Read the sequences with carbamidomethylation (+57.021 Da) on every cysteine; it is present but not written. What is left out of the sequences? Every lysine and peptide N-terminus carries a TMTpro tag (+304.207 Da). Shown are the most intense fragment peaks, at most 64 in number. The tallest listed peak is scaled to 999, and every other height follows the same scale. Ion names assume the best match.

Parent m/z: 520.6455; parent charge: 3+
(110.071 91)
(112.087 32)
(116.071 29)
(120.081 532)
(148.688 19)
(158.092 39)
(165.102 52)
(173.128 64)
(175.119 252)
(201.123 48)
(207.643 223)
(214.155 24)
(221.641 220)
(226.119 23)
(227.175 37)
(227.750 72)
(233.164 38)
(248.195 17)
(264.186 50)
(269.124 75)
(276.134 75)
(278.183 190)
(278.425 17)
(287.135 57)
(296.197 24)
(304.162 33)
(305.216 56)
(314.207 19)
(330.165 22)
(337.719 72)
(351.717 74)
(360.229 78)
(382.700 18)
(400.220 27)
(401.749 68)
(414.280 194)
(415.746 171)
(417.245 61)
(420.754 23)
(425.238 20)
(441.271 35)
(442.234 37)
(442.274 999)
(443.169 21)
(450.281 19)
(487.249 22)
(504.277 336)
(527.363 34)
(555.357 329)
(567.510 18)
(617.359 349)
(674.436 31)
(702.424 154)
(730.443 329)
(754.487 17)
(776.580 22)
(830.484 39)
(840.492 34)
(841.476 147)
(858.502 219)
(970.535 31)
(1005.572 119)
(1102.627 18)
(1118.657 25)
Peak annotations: y(1) +R at 175.119, y(2) +E at 304.162, y(3) +I at 417.245, y(4) +S at 504.277, y(5) +L at 617.359, y(6) +L at 730.443, y(7) +Q at 858.502, y(8) +F at 1005.572, y(9) +L at 1118.657, b(1) +H at 442.274, b(1)^2 at 221.641, b(2) +L at 555.357, b(2)^2 at 278.183, b(3) +F at 702.424, b(3)^2 at 351.717, b(4) +Q at 830.484, b(4)^2 at 415.746, y(1)-NH3 at 158.092, y(2)-NH3 at 287.135, y(3)-NH3 at 400.220, y(4)-NH3 at 487.249, y(7)-H2O at 840.492, y(7)-NH3 at 841.476, y(7)-H2O^2 at 420.754, a(1) at 414.280, a(2) at 527.363, a(3) at 674.436, internal LS-CO at 173.128, internal LS at 201.123, internal LL at 227.175, internal FQ at 276.134, internal LLS-H2O at 296.197, internal LLS at 314.207, internal SIE at 330.165, immonium H at 110.071, immonium R-NH3 at 112.087, immonium F at 120.081, tag ion at 305.216
Likeliest peptide: HLFQLLSIER
P(correct): 99%
Modifications: only the fixed ones; Chemical formula: C66[13C]7H119N17[15N]2O18; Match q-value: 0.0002; From protein: Golgi-specific brefeldin A-resistance guanine nucleotide exchange factor 1 (GBF1, Q92538); Residues: 461-470; Observed mass: 1558.915 Da; Stretches of unproven order: none

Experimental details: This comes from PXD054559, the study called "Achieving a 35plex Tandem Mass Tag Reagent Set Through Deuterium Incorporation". In terms of species, the sample is from Homo sapiens. The sample: material: cells. The protease used was trypsin. The method of fragmentation was HCD.